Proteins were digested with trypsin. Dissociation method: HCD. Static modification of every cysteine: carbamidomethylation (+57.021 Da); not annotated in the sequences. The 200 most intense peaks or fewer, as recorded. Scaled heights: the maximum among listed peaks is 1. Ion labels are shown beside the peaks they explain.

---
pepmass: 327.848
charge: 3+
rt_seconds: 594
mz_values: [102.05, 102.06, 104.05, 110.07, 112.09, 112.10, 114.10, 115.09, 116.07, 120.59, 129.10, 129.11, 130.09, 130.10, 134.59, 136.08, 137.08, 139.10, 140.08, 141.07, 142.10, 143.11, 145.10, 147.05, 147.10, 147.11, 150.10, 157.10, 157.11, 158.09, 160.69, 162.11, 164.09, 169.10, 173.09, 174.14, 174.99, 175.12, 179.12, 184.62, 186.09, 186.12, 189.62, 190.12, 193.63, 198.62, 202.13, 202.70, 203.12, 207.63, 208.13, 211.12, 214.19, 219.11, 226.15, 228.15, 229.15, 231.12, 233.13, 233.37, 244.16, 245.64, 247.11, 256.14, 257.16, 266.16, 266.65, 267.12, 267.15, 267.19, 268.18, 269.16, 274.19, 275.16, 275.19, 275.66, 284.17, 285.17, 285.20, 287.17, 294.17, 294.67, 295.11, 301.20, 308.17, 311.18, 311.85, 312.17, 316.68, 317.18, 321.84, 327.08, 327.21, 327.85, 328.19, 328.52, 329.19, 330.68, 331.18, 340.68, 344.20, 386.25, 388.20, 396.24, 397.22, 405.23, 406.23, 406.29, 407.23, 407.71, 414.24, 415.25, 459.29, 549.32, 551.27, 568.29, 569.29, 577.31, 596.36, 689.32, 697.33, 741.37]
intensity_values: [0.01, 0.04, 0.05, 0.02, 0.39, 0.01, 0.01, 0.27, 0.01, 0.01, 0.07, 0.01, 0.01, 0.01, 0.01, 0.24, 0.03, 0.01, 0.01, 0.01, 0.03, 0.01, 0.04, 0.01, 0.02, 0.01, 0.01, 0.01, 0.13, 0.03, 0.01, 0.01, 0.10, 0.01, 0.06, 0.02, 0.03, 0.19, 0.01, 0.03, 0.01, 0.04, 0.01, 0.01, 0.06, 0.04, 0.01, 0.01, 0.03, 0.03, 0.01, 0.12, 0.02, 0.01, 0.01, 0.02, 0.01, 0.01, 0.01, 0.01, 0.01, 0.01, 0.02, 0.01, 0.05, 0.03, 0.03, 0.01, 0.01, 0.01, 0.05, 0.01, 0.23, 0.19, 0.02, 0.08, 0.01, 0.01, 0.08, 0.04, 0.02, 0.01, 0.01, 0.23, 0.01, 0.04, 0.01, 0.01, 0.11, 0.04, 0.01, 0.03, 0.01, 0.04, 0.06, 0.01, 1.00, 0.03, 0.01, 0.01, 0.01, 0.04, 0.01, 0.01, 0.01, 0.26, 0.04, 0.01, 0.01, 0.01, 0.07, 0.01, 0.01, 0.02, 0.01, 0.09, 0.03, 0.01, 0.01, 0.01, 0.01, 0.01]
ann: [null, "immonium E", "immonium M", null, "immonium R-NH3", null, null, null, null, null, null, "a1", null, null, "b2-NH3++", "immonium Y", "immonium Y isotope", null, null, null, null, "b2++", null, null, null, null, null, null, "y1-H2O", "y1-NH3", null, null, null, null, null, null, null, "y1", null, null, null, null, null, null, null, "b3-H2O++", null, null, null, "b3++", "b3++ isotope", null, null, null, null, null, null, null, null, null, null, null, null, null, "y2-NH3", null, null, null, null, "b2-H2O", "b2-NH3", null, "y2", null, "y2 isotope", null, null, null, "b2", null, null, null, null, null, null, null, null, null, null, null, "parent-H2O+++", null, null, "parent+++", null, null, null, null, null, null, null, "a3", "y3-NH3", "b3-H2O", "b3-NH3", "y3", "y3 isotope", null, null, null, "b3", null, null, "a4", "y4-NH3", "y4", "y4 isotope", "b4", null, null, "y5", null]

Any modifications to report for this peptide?
No modifications to list.

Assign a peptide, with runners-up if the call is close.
{"RKEYMVR": "99%"}

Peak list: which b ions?
b2, b3 and b4.